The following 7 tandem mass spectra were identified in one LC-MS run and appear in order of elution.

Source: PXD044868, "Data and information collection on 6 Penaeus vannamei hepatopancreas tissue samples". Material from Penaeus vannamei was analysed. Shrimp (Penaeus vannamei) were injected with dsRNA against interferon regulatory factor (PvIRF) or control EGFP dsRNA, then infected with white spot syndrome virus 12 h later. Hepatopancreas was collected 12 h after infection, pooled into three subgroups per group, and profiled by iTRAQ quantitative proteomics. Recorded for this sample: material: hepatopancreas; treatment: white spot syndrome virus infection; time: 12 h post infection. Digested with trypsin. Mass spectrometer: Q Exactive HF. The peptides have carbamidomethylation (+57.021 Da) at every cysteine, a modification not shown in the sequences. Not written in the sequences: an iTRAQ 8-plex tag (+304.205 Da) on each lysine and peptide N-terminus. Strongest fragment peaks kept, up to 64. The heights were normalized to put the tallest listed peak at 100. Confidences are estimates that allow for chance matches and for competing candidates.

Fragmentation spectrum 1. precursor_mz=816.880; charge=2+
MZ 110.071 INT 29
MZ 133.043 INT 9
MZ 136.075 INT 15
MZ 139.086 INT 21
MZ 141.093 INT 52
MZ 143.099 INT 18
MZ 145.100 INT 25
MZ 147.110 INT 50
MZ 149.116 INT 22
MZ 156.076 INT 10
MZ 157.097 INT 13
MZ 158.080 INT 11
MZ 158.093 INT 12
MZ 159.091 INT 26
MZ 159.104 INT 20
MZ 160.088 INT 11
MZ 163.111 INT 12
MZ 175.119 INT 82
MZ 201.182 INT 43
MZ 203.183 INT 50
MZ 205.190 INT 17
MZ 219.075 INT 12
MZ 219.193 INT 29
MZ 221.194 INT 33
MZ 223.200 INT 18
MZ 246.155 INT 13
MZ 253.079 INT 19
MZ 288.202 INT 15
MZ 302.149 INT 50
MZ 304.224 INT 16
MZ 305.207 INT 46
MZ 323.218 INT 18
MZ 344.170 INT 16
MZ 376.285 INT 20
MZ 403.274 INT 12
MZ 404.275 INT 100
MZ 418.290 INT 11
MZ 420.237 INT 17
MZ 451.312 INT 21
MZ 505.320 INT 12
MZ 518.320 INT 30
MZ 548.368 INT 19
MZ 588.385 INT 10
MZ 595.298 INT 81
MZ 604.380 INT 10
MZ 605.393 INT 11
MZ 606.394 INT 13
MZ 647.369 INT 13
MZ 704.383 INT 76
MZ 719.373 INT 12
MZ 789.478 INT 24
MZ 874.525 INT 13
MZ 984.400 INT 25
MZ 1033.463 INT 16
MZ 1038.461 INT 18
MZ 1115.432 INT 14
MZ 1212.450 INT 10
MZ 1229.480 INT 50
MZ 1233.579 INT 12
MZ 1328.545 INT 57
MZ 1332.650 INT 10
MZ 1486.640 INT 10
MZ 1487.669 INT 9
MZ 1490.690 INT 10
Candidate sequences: {"VNMGGCDFSWR": "99%"}
Modified residues: only the fixed ones
Elemental formula: C63[13C]7H105N20[15N]O20S2
Theoretical neutral mass: 1631.7491 Da
Share of listed intensity explained: 31%
Bond coverage: 5 of 10
Order not shown by the fragments: G4-D7, F8-W10
Fragment assignments: 133.043 is imm(C(cam)) | 158.093 is y1-NH3 | 159.091 is imm(W) | 175.119 is y1 | 344.170 is y2-NH3 | 376.285 is a1 | 404.275 is b1 | 518.320 is b2 | 595.298 is y4 | 984.400 is y8 | 1038.461 is b7 | 1115.432 is y9 | 1212.450 is y10-NH3 | 1229.480 is y10

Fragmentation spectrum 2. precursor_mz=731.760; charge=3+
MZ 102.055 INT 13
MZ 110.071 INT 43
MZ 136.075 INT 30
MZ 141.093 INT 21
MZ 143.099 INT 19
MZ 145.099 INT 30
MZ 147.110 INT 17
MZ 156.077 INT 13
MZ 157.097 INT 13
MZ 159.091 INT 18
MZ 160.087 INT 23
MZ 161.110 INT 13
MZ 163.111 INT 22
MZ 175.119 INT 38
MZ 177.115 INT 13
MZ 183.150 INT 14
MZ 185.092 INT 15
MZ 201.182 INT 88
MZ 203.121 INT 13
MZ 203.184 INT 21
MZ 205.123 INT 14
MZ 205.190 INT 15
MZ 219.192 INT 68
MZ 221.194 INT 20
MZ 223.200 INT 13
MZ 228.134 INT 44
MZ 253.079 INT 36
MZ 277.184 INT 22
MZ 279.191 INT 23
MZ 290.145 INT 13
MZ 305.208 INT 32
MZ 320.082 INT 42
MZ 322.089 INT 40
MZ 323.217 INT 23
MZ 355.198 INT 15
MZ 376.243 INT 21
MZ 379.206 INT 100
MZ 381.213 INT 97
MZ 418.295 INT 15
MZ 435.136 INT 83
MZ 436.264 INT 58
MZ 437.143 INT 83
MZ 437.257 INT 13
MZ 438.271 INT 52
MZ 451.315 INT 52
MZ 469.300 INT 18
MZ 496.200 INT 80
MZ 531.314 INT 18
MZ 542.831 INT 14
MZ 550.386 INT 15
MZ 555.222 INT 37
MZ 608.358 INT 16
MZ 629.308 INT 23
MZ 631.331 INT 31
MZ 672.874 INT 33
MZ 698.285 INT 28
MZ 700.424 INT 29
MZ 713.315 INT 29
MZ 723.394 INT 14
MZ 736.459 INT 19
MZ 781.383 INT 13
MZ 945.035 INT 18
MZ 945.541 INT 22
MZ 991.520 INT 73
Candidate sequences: {"AKEFMELGEVK": "90%"}
Modified residues: only the fixed ones
Elemental formula: C78[13C]21H165N22[15N]3O27S
Theoretical neutral mass: 2192.2643 Da
Share of listed intensity explained: 10%
Bond coverage: 8 of 10
Protein: Putative la protein-like (C7M84_008248, A0A3R7R0A4)
Order not shown by the fragments: K2-E3, G8-E9
Fragment assignments: 102.055 is imm(E) | 376.243 is b1 | 451.315 is y1 | 469.300 is b3^2 | 542.831 is b4^2 | 550.386 is y2 | 608.358 is b5^2 | 672.874 is b6^2 | 736.459 is y4

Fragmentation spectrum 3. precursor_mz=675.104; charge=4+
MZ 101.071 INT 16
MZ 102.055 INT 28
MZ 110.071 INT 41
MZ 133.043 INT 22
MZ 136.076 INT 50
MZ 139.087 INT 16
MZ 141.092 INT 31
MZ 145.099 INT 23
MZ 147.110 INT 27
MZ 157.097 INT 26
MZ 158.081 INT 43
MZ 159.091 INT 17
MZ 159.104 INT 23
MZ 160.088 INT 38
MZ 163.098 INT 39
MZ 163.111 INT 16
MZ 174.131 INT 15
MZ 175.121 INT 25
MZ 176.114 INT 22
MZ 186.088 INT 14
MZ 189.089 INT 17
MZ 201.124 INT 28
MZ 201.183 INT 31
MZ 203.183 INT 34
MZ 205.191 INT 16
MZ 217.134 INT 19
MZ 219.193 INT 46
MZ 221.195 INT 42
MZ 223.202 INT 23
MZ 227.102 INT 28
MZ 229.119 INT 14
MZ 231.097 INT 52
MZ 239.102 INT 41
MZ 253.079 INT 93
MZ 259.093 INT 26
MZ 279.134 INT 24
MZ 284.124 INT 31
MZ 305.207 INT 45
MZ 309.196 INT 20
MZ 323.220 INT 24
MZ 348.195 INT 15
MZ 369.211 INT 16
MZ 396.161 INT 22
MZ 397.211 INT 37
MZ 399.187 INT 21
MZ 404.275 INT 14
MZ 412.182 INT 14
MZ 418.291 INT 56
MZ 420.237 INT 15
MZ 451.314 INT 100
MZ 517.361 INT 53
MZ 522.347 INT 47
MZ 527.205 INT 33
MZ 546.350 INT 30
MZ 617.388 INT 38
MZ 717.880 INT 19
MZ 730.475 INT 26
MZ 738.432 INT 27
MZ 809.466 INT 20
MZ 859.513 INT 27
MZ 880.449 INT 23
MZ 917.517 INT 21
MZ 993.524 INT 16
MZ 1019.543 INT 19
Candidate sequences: {"LQAIECPFPEGQDVASEAK": "99%"}
Modified residues: only the fixed ones
Elemental formula: C104[13C]14H189N29[15N]2O38S
Theoretical neutral mass: 2696.3941 Da
Share of listed intensity explained: 29%
Bond coverage: 11 of 18
Order not shown by the fragments: P7-F8, P9-V14, S16-E17
Fragment assignments: 101.071 is imm(Q) | 102.055 is imm(E) | 133.043 is imm(C(cam)) | 284.124 is internal PEG | 412.182 is internal PEGQ | 418.291 is b1 | 451.314 is y1 | 522.347 is y2 | 527.205 is internal PEGQD | 546.350 is b2 | 617.388 is b3 | 717.880 is y11^2 | 730.475 is b4 | 738.432 is y4 | 809.466 is y5 | 859.513 is b5 | 1019.543 is b6

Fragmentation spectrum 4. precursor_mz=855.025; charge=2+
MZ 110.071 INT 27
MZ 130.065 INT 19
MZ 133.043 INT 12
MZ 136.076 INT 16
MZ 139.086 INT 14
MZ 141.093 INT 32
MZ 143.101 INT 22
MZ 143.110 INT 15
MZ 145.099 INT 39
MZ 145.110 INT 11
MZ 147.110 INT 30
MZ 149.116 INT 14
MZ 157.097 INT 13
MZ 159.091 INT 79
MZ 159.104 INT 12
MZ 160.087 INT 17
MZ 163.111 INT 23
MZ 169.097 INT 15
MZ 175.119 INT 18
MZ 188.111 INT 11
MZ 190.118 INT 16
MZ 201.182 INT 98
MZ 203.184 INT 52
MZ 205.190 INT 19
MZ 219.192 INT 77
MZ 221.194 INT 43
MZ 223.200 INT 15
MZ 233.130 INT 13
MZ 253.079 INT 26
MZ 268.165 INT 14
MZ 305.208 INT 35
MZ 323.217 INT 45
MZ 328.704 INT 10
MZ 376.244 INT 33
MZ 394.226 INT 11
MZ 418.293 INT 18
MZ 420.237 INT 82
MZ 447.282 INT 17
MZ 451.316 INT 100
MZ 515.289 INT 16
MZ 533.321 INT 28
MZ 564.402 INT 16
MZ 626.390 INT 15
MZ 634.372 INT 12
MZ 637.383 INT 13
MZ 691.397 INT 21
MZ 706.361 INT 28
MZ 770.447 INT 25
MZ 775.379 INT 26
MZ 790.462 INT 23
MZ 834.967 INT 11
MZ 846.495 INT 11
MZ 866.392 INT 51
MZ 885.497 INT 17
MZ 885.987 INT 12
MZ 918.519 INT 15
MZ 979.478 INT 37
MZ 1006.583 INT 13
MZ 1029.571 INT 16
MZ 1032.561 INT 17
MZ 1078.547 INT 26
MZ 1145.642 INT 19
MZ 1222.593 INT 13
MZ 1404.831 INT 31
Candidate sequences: {"DLTGVQNLLK": "99%"}
Modified residues: only the fixed ones
Elemental formula: C62[13C]14H133N19[15N]2O22
Theoretical neutral mass: 1708.0344 Da
Share of listed intensity explained: 20%
Bond coverage: 9 of 9
Protein: Spectrin alpha chain (C7M84_018870, A0A3R7LUE4)
Order not shown by the fragments: none
Fragment assignments: 420.237 is b1 | 451.316 is y1 | 533.321 is b2 | 564.402 is y2 | 634.372 is b3 | 691.397 is b4 | 790.462 is b5 | 918.519 is b6 | 1032.561 is b7 | 1145.642 is b8

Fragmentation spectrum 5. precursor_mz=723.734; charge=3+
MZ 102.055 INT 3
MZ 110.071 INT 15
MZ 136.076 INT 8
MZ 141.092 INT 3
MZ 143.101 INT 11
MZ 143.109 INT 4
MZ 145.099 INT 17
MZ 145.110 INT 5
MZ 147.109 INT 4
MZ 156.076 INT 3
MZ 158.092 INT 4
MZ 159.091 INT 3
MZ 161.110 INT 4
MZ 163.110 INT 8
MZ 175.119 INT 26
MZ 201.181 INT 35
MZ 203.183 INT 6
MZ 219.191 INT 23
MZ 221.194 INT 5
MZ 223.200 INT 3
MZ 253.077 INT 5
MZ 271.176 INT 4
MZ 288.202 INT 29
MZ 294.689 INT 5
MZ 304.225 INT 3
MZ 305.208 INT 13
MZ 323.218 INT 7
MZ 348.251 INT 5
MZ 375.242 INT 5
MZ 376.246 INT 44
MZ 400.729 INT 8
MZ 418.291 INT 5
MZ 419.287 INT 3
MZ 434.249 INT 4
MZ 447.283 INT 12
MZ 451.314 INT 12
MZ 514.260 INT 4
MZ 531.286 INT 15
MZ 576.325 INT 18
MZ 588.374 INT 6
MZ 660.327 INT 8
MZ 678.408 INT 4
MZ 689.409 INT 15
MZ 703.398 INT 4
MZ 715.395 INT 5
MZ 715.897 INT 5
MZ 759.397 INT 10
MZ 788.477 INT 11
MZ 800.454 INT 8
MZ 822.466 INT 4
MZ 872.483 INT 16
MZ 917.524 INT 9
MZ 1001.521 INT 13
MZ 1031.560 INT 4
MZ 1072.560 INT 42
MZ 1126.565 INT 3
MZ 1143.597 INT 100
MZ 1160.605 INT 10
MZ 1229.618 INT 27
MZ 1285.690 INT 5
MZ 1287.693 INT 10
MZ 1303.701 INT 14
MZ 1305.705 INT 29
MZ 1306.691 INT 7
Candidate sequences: {"M(+15.99)LISGLSEAFPDHK": "90%"}
Modified residues: oxidation on M1
Elemental formula: C83[13C]14H157N23[15N]2O28S
Theoretical neutral mass: 2168.1761 Da
Share of listed intensity explained: 14%
Bond coverage: 6 of 13
Protein: Inositol-1-monophosphatase (C7M84_008321, A0A3R7M590)
Order not shown by the fragments: M1-I3, S4-G5, L6-F10
Fragment assignments: 102.055 is imm(E) | 110.071 is imm(H) | 294.689 is y2^2 | 305.208 is whole tag | 400.729 is y4^2 | 451.314 is y1 | 588.374 is y2 | 678.408 is b3 | 703.398 is y3 | 800.454 is y4 | 822.466 is b5 | 917.524 is b6-H2O | 1001.521 is y6-NH3
Probable co-eluting peptide: AAELVENELR/2 at m/z 724.41, with 175.119 is y1 | 288.202 is y2 | 447.283 is b2 | 531.286 is y4 | 576.325 is b3 | 660.327 is y5 | 689.409 is b4 | 759.397 is y6 | 788.477 is b5 | 1031.560 is b7 | 1072.560 is y9 | 1160.605 is b8

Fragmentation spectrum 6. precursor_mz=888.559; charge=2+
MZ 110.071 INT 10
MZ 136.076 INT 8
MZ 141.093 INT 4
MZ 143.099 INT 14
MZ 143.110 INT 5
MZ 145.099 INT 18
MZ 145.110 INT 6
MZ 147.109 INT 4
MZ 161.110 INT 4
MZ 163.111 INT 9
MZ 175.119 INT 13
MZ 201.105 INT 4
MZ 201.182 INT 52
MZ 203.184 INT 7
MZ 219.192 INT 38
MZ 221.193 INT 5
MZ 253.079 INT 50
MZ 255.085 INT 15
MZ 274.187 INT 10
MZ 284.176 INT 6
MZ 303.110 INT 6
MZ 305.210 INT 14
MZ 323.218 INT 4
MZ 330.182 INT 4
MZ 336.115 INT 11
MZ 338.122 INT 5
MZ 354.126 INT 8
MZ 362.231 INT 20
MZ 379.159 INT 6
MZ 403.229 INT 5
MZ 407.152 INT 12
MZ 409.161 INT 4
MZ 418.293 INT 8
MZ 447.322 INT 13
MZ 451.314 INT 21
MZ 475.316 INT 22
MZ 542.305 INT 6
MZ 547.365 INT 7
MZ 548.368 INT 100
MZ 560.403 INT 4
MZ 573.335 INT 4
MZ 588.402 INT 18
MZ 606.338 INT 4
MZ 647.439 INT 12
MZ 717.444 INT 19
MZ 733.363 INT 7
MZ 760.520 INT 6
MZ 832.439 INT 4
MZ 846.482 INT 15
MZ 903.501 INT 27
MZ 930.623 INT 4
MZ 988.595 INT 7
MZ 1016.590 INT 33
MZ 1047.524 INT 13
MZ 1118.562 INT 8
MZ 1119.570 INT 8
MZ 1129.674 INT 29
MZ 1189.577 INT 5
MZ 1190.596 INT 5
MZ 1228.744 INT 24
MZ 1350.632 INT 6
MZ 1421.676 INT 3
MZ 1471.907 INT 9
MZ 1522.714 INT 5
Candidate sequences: {"GLLEEGIIVPK": "99%"}
Modified residues: only the fixed ones
Elemental formula: C68[13C]14H142N18[15N]2O22
Theoretical neutral mass: 1775.1018 Da
Share of listed intensity explained: 46%
Bond coverage: 10 of 10
Protein: ATP citrate synthase (C7M84_016871, A0A3R7PAD7)
Order not shown by the fragments: none
Fragment assignments: 305.210 is whole tag | 362.231 is b1 | 447.322 is a2 | 451.314 is y1 | 475.316 is b2 | 548.368 is y2 | 560.403 is a3 | 588.402 is b3 | 647.439 is y3 | 717.444 is b4 | 760.520 is y4 | 846.482 is b5 | 903.501 is b6 | 930.623 is y6 | 988.595 is a7 | 1016.590 is b7 | 1129.674 is b8 | 1228.744 is b9

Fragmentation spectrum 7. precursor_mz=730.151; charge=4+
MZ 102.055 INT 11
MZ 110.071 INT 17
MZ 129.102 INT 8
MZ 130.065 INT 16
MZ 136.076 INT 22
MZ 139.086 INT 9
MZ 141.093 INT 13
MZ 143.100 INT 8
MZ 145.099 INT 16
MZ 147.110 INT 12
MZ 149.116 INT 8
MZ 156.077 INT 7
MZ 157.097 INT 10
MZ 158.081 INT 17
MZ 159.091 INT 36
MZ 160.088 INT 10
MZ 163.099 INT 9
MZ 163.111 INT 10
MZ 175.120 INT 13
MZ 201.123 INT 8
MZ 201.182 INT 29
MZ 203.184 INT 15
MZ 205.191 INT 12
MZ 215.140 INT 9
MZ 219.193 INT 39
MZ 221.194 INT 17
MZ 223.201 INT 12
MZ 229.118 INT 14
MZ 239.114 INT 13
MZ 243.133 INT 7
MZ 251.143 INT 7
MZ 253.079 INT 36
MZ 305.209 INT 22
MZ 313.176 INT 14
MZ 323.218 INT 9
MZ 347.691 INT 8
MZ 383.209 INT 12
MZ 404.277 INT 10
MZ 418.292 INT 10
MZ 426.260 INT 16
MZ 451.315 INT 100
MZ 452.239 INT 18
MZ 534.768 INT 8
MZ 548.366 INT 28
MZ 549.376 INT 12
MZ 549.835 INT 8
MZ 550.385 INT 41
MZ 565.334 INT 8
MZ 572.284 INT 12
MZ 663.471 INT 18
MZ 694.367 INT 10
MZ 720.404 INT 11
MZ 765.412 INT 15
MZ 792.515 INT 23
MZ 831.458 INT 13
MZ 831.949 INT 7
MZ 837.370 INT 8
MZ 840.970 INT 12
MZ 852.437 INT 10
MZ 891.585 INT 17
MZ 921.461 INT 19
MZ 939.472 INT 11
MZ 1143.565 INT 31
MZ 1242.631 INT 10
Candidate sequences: {"M(+15.99)IEASSFGVLDANSANVVELVK": "99%"}
Modified residues: oxidation on M1
Elemental formula: C114[13C]14H213N31[15N]2O41S
Theoretical neutral mass: 2916.5728 Da
Share of listed intensity explained: 33%
Bond coverage: 13 of 21
Protein: Integrin beta (C7M84_015801, A0A3R7QFX7)
Order not shown by the fragments: F7-G8, L10-V17
Fragment assignments: 102.055 is imm(E) | 451.315 is y1 | 452.239 is b1 | 550.385 is y2 | 565.334 is b2 | 663.471 is y3 | 694.367 is b3 | 765.412 is b4 | 792.515 is y4 | 852.437 is b5 | 891.585 is y5 | 921.461 is b6-H2O | 939.472 is b6 | 1143.565 is b8 | 1242.631 is b9